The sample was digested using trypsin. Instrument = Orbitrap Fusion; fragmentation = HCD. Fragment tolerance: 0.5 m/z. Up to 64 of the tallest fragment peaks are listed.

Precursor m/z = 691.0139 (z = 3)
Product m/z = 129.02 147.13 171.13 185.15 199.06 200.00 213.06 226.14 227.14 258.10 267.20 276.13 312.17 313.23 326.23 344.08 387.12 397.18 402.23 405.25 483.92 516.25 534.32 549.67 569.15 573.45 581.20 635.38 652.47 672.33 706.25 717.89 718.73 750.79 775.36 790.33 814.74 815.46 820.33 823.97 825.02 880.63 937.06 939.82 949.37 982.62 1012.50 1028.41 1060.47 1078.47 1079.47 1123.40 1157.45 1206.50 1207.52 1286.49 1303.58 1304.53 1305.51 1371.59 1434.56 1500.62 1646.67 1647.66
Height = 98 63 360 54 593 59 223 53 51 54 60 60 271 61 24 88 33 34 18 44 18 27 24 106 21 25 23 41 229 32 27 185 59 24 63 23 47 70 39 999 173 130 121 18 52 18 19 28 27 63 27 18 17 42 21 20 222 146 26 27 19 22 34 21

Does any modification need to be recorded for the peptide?
No, none.

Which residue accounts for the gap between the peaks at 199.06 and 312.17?
Gap: 113.11 | Match: leucine or isoleucine (L/I) | Residue mass: 113.08

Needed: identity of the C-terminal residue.
Residue: lysine (K).

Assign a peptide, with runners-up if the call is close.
{"VVLIPDMPKEENATEEEK": "99%"}

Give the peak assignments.
y1-H2O: 129.02
y1: 147.13
a2: 171.13
b2: 199.06
b4²⁺: 213.06
y2-H2O: 258.10
y2: 276.13
b3: 312.17
y3-H2O: 387.12
y3: 405.25
y4-H2O: 516.25
y4: 534.32
y14³⁺: 549.67
y5: 635.38
y11²⁺: 652.47
y6: 706.25
y12²⁺: 717.89
y13²⁺: 775.36
y7: 820.33
y14²⁺: 823.97
y15²⁺: 880.63
y16²⁺: 937.06
y8: 949.37
y9-H2O: 1060.47
y9: 1078.47
y9 isotope: 1079.47
y10: 1206.50
y10 isotope: 1207.52
y11: 1303.58
y11 isotope: 1304.53
y12: 1434.56
y14: 1646.67
y14 isotope: 1647.66

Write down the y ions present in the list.
y1, y2, y3, y4, y5, y6, y7, y8, y9, y10, y11, y12, y13, y14, y15 and y16.

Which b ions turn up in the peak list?
b2, b3 and b4.

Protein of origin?
LOC100036826 protein (vat1.S, B1H1N8), residues 393 to 410 (not unique: other genes encoding it, 1).

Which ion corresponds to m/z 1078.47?
The annotation at m/z 1078.47 is y9, which stands for the last 9 residues (EENATEEEK), charge 1+.